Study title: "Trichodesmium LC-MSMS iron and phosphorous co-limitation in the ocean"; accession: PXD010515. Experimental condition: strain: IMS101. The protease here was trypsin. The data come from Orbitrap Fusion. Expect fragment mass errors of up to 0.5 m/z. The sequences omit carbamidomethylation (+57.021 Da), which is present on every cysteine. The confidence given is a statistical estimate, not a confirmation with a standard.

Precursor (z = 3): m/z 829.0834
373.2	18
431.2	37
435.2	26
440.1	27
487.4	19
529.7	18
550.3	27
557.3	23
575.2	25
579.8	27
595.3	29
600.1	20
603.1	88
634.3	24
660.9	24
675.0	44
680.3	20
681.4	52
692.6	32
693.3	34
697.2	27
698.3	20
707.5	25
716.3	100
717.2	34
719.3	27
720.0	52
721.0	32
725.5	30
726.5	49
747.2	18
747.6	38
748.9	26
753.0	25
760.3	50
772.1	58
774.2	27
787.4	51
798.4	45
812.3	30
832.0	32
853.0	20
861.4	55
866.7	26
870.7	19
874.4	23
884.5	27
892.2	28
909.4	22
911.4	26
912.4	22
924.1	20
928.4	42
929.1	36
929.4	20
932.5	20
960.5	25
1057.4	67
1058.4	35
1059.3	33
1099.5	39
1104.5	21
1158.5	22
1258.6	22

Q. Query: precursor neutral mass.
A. 2484.228 Da = 3 × (m/z − 1.00728).

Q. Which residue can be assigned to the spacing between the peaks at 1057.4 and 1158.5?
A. Subtraction gives 101.1, which matches the residue mass of threonine (T) (101.0).

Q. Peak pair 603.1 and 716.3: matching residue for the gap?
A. With a residue mass of 113.1, leucine or isoleucine (L/I) matches the gap of 113.2.

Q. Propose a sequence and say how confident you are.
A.
1) NSTHYLIVNGVETPVHETEFAK | 99%

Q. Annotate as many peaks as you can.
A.
y7++: 431.2
b4: 440.1
b10++: 550.3
y10++: 579.8
y5: 595.3
b5: 603.1
b6: 716.3
b6 isotope: 717.2
b7-NH3: 812.3
y7: 861.4
b8-NH3: 911.4
b8: 928.4
y8: 960.5
y9: 1057.4
y9 isotope: 1058.4
b10: 1099.5
y10: 1158.5